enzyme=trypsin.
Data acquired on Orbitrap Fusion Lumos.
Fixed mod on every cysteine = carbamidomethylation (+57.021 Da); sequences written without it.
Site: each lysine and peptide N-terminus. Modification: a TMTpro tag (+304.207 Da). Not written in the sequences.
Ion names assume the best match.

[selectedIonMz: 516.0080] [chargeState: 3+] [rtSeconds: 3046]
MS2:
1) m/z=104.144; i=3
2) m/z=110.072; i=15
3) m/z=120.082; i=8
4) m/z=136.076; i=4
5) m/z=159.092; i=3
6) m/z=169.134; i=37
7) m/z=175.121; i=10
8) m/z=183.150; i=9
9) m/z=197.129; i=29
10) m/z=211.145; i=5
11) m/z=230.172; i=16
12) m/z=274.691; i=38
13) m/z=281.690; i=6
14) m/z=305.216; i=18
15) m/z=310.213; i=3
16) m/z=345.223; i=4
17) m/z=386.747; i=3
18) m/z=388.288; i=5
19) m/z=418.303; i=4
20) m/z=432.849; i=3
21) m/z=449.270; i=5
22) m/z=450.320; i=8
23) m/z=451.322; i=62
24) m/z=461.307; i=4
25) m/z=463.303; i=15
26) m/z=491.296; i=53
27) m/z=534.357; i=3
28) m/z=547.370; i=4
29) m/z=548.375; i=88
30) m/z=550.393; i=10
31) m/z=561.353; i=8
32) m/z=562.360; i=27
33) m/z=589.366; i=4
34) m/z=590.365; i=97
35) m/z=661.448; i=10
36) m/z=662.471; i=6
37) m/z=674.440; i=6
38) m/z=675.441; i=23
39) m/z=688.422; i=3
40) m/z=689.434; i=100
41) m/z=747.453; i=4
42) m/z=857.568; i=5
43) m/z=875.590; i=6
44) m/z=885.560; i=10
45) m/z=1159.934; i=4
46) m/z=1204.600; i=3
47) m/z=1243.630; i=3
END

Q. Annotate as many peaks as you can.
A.
  451.322 y1
  548.375 y2
  274.691 y2^2+
  491.296 b1
  590.365 b2
  689.434 b3
  885.560 b5
  463.303 a1
  169.134 internal VP-CO
  183.150 internal LP-CO
  197.129 internal VP
  211.145 internal LP
  310.213 internal PVL
  159.092 imm. W
  305.216 cleaved tag

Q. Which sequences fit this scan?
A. WVVPVLPK
Probability correct: 99%

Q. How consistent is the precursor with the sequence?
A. With a calculated m/z of 516.0053, the error comes to +5.3 ppm.